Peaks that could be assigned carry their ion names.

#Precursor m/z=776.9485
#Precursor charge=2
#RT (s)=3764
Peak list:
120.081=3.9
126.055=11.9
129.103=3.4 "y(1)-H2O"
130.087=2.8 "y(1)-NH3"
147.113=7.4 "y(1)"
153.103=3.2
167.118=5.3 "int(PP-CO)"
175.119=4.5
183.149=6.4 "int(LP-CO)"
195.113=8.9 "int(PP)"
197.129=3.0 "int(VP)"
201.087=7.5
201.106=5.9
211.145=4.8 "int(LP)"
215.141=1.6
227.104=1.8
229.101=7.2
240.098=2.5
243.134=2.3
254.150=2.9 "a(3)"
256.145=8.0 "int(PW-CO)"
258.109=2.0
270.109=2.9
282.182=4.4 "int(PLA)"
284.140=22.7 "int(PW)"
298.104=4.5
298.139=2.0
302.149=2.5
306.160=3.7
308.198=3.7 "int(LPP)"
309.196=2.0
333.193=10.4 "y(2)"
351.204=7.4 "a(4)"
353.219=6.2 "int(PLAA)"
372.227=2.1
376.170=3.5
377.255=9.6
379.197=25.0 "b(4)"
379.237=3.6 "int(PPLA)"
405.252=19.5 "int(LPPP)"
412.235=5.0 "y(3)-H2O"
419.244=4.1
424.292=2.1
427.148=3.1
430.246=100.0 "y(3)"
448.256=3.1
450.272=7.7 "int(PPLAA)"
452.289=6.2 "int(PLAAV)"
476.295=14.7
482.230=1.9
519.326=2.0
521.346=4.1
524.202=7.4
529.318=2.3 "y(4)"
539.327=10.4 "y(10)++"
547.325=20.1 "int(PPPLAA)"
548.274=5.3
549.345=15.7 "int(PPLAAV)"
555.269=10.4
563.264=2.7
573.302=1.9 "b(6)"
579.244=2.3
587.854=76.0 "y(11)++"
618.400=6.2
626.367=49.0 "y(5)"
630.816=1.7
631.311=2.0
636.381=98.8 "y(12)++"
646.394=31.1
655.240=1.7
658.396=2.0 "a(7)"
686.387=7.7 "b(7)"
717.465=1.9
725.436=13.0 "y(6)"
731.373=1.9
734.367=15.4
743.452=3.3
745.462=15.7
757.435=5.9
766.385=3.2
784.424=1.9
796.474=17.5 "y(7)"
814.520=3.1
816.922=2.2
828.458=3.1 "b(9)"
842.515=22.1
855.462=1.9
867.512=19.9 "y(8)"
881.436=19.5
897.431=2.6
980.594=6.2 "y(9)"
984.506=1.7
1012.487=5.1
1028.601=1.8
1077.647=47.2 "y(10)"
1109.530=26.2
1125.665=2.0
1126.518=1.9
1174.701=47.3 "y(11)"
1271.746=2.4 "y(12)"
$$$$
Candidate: [Gln->pyro-Glu]-QGLPPPLAAVPVPWK
P(correct): 0.99
Lower-ranked matches: none
Mass error: +0.7 ppm; Explained intensity: 68%; Bonds covered: 12 of 14; From protein: Guanine nucleotide exchange factor for Rab-3A (RAB3IL1, Q8TBN0); Position in protein: 10-24; Species: Homo sapiens; Order taken from the database: Q1-L3

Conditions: The sample under study is from Homo sapiens. The technique used to fragment the peptides was HCD.